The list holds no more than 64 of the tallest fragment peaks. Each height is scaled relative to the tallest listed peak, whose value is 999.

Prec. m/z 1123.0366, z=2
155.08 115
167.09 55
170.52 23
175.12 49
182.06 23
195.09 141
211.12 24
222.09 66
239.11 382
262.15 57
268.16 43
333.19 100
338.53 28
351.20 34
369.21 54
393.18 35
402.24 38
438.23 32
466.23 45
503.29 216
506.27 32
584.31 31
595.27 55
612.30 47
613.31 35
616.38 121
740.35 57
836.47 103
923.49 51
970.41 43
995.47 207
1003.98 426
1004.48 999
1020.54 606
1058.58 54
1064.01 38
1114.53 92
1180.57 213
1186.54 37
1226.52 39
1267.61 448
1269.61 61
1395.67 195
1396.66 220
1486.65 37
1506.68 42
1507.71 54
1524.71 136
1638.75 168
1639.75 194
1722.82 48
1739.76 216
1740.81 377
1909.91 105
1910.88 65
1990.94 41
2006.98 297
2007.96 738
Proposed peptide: THPGITNEQSC[+57.0215]PSGYIGLASR (prob. 0.99)
Mods: carbamidomethylation on C11 | Formula: C94H149N29O33S | Calculated monoisotopic mass: 2244.0593 Da | Mass error: -0.3 ppm | Share of listed intensity explained: 71% | Bonds covered: 17 of 20 | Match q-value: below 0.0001 | Organism: Mytilus edulis | Order taken from the database: T1-H2, G14-Y15, G17-L18
Assigned peaks:
ion	m/z
int(PG)	155.08
y1	175.12
a2	211.12
b2	239.11
y2	262.15
int(PGI)	268.16
y3	333.19
int(PGIT)	369.21
b4	393.18
y5	503.29
b5	506.27
int(PGITNE)	612.30
y6	616.38
y8	836.47
y9	923.49
y19-NH3^2+	995.47
y19^2+	1003.98
y19^2+ 13C	1004.48
y10	1020.54
y20-NH3^2+	1064.01
prec-NH3^2+	1114.53
y11	1180.57
y12	1267.61
y13	1395.67
y13 13C	1396.66
y14-H2O	1506.68
y14-NH3	1507.71
y14	1524.71
y15	1638.75
y15 13C	1639.75
y18	1909.91
y19	2006.98

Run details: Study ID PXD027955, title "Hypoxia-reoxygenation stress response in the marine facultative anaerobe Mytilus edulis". Taxonomy: Mytilus edulis. Protein digestion was performed with trypsin. Spectrometer: Q Exactive.